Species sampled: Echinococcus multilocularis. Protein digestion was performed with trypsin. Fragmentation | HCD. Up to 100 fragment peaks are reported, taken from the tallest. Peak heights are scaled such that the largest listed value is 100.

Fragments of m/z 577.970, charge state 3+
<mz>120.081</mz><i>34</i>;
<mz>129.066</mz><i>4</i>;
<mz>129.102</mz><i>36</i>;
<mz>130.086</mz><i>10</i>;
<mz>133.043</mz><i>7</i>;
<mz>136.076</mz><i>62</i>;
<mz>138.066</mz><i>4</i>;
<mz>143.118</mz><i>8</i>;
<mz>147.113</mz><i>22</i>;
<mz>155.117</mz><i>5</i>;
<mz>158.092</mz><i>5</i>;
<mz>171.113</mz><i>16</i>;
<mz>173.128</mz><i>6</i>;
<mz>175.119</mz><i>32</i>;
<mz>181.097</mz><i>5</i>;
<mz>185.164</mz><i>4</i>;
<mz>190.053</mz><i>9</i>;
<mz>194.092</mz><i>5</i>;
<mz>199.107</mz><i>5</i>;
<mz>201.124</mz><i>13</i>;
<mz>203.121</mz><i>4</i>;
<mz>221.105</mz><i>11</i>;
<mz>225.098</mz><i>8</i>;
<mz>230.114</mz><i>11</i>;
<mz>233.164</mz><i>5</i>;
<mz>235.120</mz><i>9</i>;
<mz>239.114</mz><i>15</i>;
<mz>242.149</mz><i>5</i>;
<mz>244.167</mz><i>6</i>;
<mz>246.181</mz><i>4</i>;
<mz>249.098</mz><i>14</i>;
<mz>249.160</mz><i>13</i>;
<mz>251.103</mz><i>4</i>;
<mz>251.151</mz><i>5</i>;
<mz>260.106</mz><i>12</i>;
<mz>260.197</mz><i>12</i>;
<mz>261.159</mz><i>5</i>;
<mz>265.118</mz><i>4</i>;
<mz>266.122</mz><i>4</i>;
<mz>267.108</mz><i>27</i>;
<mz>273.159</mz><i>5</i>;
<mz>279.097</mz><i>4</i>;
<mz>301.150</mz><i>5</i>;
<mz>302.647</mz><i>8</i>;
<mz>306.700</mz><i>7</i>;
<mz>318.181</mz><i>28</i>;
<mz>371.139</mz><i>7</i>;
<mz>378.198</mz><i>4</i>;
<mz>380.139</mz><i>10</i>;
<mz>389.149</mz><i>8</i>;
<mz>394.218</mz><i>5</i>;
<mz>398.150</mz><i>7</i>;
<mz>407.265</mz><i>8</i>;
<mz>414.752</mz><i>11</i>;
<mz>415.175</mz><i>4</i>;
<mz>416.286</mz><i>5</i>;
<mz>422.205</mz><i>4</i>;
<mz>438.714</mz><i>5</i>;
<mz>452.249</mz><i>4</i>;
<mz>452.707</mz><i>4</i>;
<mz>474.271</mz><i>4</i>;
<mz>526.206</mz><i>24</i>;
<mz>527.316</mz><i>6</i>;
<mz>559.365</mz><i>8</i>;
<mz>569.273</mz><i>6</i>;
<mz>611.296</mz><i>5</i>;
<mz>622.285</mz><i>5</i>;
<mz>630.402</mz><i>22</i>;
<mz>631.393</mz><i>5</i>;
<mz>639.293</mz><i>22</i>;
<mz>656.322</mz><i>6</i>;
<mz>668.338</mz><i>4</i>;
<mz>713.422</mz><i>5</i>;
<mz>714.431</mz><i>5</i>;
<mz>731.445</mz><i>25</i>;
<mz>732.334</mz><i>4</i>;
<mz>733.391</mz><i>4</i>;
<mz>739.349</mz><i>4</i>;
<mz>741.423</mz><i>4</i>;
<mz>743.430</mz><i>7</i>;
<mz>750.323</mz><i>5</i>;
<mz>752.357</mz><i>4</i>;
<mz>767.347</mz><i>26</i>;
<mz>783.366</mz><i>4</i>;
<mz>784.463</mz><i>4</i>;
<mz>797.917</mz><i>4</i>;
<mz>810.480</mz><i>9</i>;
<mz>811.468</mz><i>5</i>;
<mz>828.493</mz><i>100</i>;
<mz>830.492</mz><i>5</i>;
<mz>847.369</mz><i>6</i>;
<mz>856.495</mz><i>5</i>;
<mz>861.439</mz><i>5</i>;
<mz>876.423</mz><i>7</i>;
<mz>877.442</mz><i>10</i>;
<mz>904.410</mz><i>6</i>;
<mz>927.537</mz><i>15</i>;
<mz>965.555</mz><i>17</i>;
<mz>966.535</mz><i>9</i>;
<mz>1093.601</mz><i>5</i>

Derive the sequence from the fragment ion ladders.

Converting the precursor at m/z 577.970 (3+) to neutral mass gives 1730.888 Da.

y-ion ladder, read starting at the C-terminus, from H2O plus a proton (19.018):
y1 175.119: +156.101 = R
y(n) 559.365: +384.246 = residues left unassigned
y(n) 630.402: +71.037 = A
y(n) 731.445: +101.043 = T
y(n) 828.493: +97.048 = P
y(n) 965.555: +137.062 = H
y(n) 1093.601: +128.046 = Q
The whole peptide (MH+) lies 638.29 above the last y ion, matching residues left unassigned

b ions in order from the N-terminus, measured from a proton (1.007):
b2 267.108: +266.101 = a mass that would fit E + H
b3 398.150: +131.042 = M
b4 526.206: +128.056 = Q
b5 639.293: +113.087 = L/I
b6 767.347: +128.054 = Q
b7 904.410: +137.063 = H

Partial sequence: (266.101 Da)MQLQHPTA(384.246 Da)R. L = Leu or Ile.

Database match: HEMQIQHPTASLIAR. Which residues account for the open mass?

- HE: calculated 266.102, observed 266.101
- SLIA: calculated 384.237, observed 384.246
The peptide's calculated mass is 1730.889 Da.

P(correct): 0.99
Peak annotations: 828.493 y8; 175.119 y1; 267.108 b2; 767.347 b6; 731.445 y7; 526.206 b4; 630.402 y6; 639.293 b5; 965.555 y9; 171.113 int PT-CO; 239.114 a2; 249.098 b2-H2O; 201.124 int SL; 260.106 int MQ; 414.752 y8^2; 380.139 b3-H2O; 810.480 y8-H2O; 235.120 int HP; 559.365 y5; 389.149 int EMQ; 398.150 b3; 306.700 y6-H2O^2; 371.139 int EMQ-H2O; 173.128 int SL-CO; 904.410 b7; 181.097 int PT-H2O; 1093.601 y10; 199.107 int PT; 622.285 b11-NH3^2; 611.296 a5; 750.323 b6-NH3; 713.422 y7-H2O; 158.092 y1-NH3; 242.149 int QI; 811.468 y8-NH3; 452.707 b7^2; 733.391 y13^2; 474.271 y9-H2O^2; 797.917 y14^2